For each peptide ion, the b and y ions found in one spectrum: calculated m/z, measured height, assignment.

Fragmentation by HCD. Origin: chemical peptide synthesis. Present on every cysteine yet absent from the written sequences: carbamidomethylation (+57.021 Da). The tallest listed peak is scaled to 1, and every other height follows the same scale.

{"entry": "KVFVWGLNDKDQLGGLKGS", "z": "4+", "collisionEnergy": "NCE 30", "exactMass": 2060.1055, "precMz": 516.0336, "peak_list": [[616.318, 1.000, "y12^2+"], [518.293, 0.817, "y6"], [717.408, 0.599, "b6"], [701.370, 0.505, "y14^2+"], [715.875, 0.438, "b12^2+"], [474.307, 0.315, "b4"], [291.166, 0.193, "y3"], [559.296, 0.191, "y11^2+"], [461.272, 0.173, "y5"], [672.859, 0.122, "y13^2+"], [651.846, 0.099, "b11^2+"], [501.783, 0.096, "y10^2+"], [830.492, 0.095, "b7"], [631.377, 0.079, "y7"], [259.650, 0.077, "y6^2+"], [404.250, 0.075, "y4"], [375.239, 0.062, "b3"], [330.697, 0.059, "b5^2+"], [874.463, 0.048, "y9"], [231.140, 0.044, "y5^2+"], [316.192, 0.041, "y7^2+"], [759.436, 0.038, "y8"], [106.050, 0.036, "y1"], [794.410, 0.035, "y15^2+"], [228.171, 0.030, "b2"], [530.285, 0.019, "b9^2+"], [202.629, 0.018, "y4^2+"], [944.535, 0.015, "b8"], [163.071, 0.015, "y2"]]}

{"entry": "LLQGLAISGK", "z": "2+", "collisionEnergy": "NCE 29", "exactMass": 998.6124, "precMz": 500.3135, "peak_list": [[773.452, 1.000, "y8"], [147.113, 0.980, "y1"], [645.393, 0.549, "y7"], [227.175, 0.487, "b2"], [387.229, 0.284, "y8^2+"], [291.166, 0.248, "y3"], [475.287, 0.166, "y5"], [443.771, 0.112, "y9^2+"], [204.134, 0.109, "y2"], [355.234, 0.106, "b3"], [404.250, 0.105, "y4"], [886.536, 0.082, "y9"]]}

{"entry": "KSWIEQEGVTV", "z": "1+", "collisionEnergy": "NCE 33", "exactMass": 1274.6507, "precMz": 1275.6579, "peak_list": [[1057.531, 1.000, "b9"], [901.441, 0.763, "b7"], [644.340, 0.732, "b5"], [772.399, 0.700, "b6"], [958.463, 0.693, "b8"], [515.298, 0.677, "b4"], [1158.579, 0.368, "b10"], [402.214, 0.341, "b3"], [216.134, 0.148, "b2"], [219.134, 0.145, "y2"], [632.325, 0.093, "y6"], [504.266, 0.083, "y5"], [761.368, 0.048, "y7"]]}

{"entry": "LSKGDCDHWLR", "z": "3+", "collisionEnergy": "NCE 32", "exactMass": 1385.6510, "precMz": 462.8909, "peak_list": [[529.727, 1.000, "y8^2+"], [1058.447, 0.493, "y8"], [637.291, 0.481, "y10^2+"], [474.282, 0.437, "y3"], [593.775, 0.402, "y9^2+"], [611.341, 0.397, "y4"], [175.119, 0.269, "y1"], [443.703, 0.249, "y6^2+"], [288.203, 0.217, "y2"], [886.399, 0.159, "y6"], [306.174, 0.148, "y4^2+"], [501.217, 0.121, "y7^2+"], [726.368, 0.120, "y5"], [1001.426, 0.083, "y7"], [201.123, 0.071, "b2"], [363.688, 0.018, "y5^2+"], [776.324, 0.018, "b7"], [913.383, 0.018, "b8"], [1099.463, 0.013, "b9"], [550.235, 0.011, "b9^2+"], [457.195, 0.009, "b8^2+"]]}

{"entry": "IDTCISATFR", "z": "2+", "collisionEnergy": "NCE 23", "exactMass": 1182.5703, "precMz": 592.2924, "peak_list": [[581.304, 1.000, "y5"], [478.237, 0.722, "y8^2+"], [694.388, 0.490, "y6"], [955.467, 0.433, "y8"], [229.118, 0.334, "b2"], [854.419, 0.331, "y7"], [1070.494, 0.275, "y9"], [494.272, 0.200, "y4"], [490.197, 0.183, "b4"], [603.281, 0.174, "b5"], [330.166, 0.138, "b3"], [423.235, 0.111, "y3"], [427.713, 0.059, "y7^2+"], [322.187, 0.053, "y2"], [535.750, 0.047, "y9^2+"], [175.119, 0.033, "y1"], [690.313, 0.029, "b6"], [761.350, 0.020, "b7"], [862.398, 0.012, "b8"]]}

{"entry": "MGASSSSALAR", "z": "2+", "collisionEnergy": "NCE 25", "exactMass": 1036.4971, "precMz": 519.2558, "peak_list": [[778.405, 1.000, "y8"], [906.464, 0.902, "y10"], [691.373, 0.795, "y7"], [260.106, 0.592, "b3"], [604.341, 0.566, "y6"], [189.069, 0.507, "b2"], [849.442, 0.413, "y9"], [517.309, 0.296, "y5"], [347.138, 0.178, "b4"], [430.277, 0.112, "y4"], [246.156, 0.099, "y2"], [359.240, 0.095, "y3"], [425.225, 0.089, "y9^2+"], [453.736, 0.088, "y10^2+"], [434.170, 0.062, "b5"], [175.119, 0.042, "y1"], [389.706, 0.036, "y8^2+"], [792.356, 0.021, "b9"], [863.393, 0.021, "b10"], [521.202, 0.020, "b6"], [679.272, 0.011, "b8"], [608.234, 0.009, "b7"], [346.190, 0.009, "y7^2+"]]}

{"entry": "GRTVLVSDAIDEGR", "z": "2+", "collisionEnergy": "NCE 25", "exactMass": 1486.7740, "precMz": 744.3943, "peak_list": [[361.183, 1.000, "y3"], [1127.605, 0.793, "b11"], [660.331, 0.605, "y6"], [828.457, 0.553, "b8"], [232.140, 0.362, "y2"], [1256.648, 0.251, "b12"], [862.390, 0.120, "y8"], [1274.659, 0.107, "y12"], [961.458, 0.080, "y9"], [214.130, 0.080, "b2"], [1074.543, 0.071, "y10"], [175.119, 0.071, "y1"], [1012.579, 0.066, "b10"], [715.884, 0.052, "y13^2+"], [1313.670, 0.052, "b13"], [626.398, 0.050, "b6"], [775.358, 0.044, "y7"], [1173.611, 0.037, "y11"], [476.210, 0.035, "y4"], [899.495, 0.033, "b9"], [315.178, 0.032, "b3"], [713.430, 0.023, "b7"], [414.246, 0.023, "b4"], [527.330, 0.018, "b5"]]}

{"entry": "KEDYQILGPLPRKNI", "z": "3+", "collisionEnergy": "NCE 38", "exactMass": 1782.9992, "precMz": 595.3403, "peak_list": [[894.552, 1.000, "y8"], [627.394, 0.743, "y5"], [837.531, 0.420, "y7"], [664.294, 0.396, "b5"], [777.378, 0.379, "b6"], [1007.636, 0.289, "y9"], [447.780, 0.185, "y8^2+"], [536.235, 0.137, "b4"], [740.478, 0.107, "y6"], [373.172, 0.092, "b3"], [332.650, 0.084, "b5^2+"], [947.483, 0.074, "b8"], [419.269, 0.073, "y7^2+"], [504.322, 0.050, "y9^2+"], [258.145, 0.046, "b2"], [1120.720, 0.043, "y10"], [314.200, 0.039, "y5^2+"], [374.240, 0.031, "y3"], [890.462, 0.022, "b7"], [132.102, 0.021, "y1"], [706.425, 0.018, "y12^2+"], [389.193, 0.017, "b6^2+"], [560.864, 0.016, "y10^2+"], [530.341, 0.016, "y4"], [246.145, 0.016, "y2"], [828.459, 0.015, "y14^2+"], [370.742, 0.011, "y6^2+"], [624.893, 0.008, "y11^2+"], [474.245, 0.007, "b8^2+"]]}

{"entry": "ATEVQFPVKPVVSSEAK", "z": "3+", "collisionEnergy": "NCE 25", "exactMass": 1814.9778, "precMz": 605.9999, "peak_list": [[822.454, 1.000, "y15^2+"], [757.932, 0.463, "y14^2+"], [708.398, 0.277, "y13^2+"], [173.092, 0.233, "b2"], [644.369, 0.218, "y12^2+"], [570.835, 0.218, "y11^2+"], [816.446, 0.114, "y8"], [872.978, 0.089, "y16^2+"], [302.135, 0.071, "b3"], [1140.662, 0.058, "y11"], [472.774, 0.050, "y9^2+"], [218.150, 0.049, "y2"], [408.727, 0.048, "y8^2+"], [401.203, 0.042, "b4"], [620.325, 0.035, "y6"], [676.330, 0.025, "b6"], [521.257, 0.022, "y5"], [529.262, 0.018, "b5"], [872.451, 0.015, "b8"], [147.113, 0.015, "y1"], [944.541, 0.015, "y9"], [434.225, 0.011, "y4"], [719.393, 0.010, "y7"], [1287.731, 0.010, "y12"], [549.303, 0.009, "b10^2+"]]}

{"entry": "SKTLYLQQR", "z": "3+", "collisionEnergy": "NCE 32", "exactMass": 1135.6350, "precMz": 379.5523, "peak_list": [[431.236, 1.000, "y3"], [175.119, 0.730, "y1"], [544.320, 0.481, "y4"], [303.178, 0.429, "y2"], [216.134, 0.212, "b2"], [430.266, 0.188, "b4"], [593.329, 0.140, "b5"], [317.182, 0.078, "b3"], [707.383, 0.060, "y5"], [272.664, 0.023, "y4^2+"]]}

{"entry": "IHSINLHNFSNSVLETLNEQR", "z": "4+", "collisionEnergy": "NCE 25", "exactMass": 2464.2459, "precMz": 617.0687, "peak_list": [[682.839, 1.000, "b12^2+"], [546.263, 0.848, "y4"], [732.373, 0.563, "b13^2+"], [760.395, 0.469, "y6"], [889.437, 0.343, "y7"], [659.347, 0.338, "y5"], [788.915, 0.293, "b14^2+"], [1002.521, 0.231, "y8"], [853.436, 0.231, "b15^2+"], [639.323, 0.199, "b11^2+"], [251.150, 0.151, "b2"], [455.562, 0.139, "b12^3+"], [432.220, 0.136, "y3"], [501.764, 0.135, "y8^2+"], [303.178, 0.129, "y2"], [602.976, 0.111, "b16^3+"], [380.701, 0.106, "y6^2+"], [903.960, 0.077, "b16^2+"], [526.279, 0.076, "b14^3+"], [175.119, 0.067, "y1"], [582.301, 0.060, "b10^2+"], [445.222, 0.054, "y7^2+"], [569.293, 0.052, "b15^3+"], [330.177, 0.048, "y5^2+"], [488.585, 0.045, "b13^3+"], [538.785, 0.039, "b9^2+"], [678.393, 0.030, "b6"], [338.182, 0.018, "b3"], [565.309, 0.017, "b5"], [408.230, 0.015, "b7^2+"], [465.251, 0.015, "b8^2+"], [815.452, 0.014, "b7"], [273.635, 0.013, "y4^2+"]]}